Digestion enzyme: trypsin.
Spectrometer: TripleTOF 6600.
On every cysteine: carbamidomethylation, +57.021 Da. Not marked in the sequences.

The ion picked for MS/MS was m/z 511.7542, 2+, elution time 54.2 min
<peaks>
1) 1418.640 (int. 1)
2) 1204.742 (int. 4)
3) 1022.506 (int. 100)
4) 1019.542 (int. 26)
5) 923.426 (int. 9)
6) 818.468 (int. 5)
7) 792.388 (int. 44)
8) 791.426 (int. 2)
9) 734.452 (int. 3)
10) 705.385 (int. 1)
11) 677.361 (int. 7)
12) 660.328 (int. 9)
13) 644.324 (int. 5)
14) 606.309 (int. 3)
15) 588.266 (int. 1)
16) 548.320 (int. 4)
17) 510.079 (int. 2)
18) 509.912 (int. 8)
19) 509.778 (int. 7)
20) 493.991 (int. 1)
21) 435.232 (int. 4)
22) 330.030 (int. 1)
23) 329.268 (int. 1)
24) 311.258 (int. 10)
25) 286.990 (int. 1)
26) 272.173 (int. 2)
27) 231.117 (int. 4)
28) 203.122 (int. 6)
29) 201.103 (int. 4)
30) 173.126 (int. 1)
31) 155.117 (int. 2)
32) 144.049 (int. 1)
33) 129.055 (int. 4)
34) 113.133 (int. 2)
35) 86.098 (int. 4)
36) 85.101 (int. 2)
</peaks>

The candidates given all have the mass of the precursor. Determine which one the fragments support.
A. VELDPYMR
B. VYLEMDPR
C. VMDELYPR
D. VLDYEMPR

Answer: C

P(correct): 99%
Identified fragments: 792.388 = y6, 660.328 = y5-17, 923.426 = y7, 677.361 = y5, 203.122 = a2, 86.098 = imm L/I, 435.232 = y3, 231.117 = b2, 548.320 = y4, 272.173 = y2, 588.266 = b5